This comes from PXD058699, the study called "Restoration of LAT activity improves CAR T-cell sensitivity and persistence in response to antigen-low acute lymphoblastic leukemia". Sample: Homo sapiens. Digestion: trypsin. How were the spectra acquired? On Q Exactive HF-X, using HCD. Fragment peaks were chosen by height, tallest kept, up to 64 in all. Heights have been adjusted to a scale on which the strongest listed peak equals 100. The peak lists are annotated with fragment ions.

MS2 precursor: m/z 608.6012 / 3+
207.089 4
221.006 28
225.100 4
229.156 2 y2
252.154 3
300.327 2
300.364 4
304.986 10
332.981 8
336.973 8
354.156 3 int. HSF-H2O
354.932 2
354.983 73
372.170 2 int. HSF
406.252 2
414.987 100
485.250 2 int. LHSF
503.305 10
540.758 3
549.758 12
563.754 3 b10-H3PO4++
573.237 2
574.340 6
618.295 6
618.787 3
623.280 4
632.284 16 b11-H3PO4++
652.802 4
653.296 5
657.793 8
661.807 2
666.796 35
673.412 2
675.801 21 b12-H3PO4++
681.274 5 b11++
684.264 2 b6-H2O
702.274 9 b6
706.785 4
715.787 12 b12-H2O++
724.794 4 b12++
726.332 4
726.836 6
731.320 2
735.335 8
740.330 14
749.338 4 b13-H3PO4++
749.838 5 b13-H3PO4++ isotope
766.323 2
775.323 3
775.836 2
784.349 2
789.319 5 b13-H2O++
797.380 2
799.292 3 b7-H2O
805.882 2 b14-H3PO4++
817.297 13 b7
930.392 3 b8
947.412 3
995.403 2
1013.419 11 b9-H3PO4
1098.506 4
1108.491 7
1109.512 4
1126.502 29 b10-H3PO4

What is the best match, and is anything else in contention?
  EDREGDDLT(ph)LHSFLP (secure, 98%)

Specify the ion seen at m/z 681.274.
m/z 681.274 = b11++; the first 11 residues (EDREGDDLTLH), charge 2+.